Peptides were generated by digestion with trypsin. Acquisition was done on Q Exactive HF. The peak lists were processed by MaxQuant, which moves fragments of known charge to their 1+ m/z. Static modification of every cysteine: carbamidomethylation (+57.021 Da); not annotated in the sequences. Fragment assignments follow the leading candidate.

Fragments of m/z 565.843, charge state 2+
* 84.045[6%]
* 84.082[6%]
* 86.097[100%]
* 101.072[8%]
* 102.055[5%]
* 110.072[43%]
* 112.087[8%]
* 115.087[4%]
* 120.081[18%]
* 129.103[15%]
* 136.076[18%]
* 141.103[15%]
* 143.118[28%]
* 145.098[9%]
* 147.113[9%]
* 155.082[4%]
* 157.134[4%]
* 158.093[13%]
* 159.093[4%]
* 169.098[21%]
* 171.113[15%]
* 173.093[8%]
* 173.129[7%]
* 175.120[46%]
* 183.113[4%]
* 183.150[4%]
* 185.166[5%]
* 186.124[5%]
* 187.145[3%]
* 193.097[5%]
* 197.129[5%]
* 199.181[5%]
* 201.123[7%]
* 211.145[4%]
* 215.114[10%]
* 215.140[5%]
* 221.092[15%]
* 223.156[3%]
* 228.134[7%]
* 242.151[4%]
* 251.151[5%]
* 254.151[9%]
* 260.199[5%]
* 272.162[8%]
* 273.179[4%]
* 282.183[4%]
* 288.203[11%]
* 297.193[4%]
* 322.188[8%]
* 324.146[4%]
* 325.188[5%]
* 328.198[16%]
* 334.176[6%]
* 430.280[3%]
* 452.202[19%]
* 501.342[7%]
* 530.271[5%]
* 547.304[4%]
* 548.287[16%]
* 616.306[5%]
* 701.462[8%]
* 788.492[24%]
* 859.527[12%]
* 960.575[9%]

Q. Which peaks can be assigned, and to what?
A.
  147.113 y1 +K
  260.199 y2 +L
  501.342 y5 +GAL
  701.462 y7 +SL
  788.492 y8 +S
  859.527 y9 +A
  960.575 y10 +T
  171.113 b2 +GL
  272.162 b3 +T
  129.103 y1-H2O
  254.151 b3-H2O
  325.188 b4-H2O
  143.118 a2
  242.151 internal-LGA
  84.082 imm. K-NH3
  86.097 imm. L/I

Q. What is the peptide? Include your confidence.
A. {"GLTASSLGALLK": 0.99}